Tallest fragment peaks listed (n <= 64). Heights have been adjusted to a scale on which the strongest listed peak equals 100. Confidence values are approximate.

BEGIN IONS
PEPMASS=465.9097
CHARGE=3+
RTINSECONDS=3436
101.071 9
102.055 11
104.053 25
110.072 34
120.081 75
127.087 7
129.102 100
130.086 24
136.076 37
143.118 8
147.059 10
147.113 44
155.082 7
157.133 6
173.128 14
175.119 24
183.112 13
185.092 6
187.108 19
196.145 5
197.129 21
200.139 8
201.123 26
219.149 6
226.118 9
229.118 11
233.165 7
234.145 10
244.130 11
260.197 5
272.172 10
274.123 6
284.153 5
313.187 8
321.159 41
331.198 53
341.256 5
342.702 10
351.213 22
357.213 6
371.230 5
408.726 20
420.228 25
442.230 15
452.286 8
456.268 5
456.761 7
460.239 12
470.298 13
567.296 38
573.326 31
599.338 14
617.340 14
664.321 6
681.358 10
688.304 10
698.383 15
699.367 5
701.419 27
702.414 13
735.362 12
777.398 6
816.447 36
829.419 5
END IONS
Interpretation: KLVENGGMFVC(pam)K - very high
Molecular formula: C61H102N16O17S2
Explained intensity: 40%
Source protein: Transcription elongation factor SPT5 (SUPT5H, O00267)
Location: 628-639
Taxon: Homo sapiens
Neutral mass: 1394.707 Da
Explained peaks: 147.113 [y1], 321.159 [y2], 420.228 [y3], 567.296 [y4], 284.153 [y4(2+)], 341.256 [b3], 470.298 [b4], 698.383 [b7], 829.419 [b8], 129.102 [y1-H2O], 130.086 [y1-NH3], 452.286 [b4-H2O], 681.358 [b7-NH3], 102.055 [imm. E], 104.053 [imm. M], 120.081 [imm. F]

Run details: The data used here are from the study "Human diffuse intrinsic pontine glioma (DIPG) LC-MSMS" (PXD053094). The sample was sourced from Homo sapiens. Sample details: material: anti-Flag immunoprecipitate from whole-cell lysate; extract: Flag affinity pull-down, SDS-PAGE gel bands. The enzyme used for digestion was trypsin. Measured on Q Exactive HF (HCD).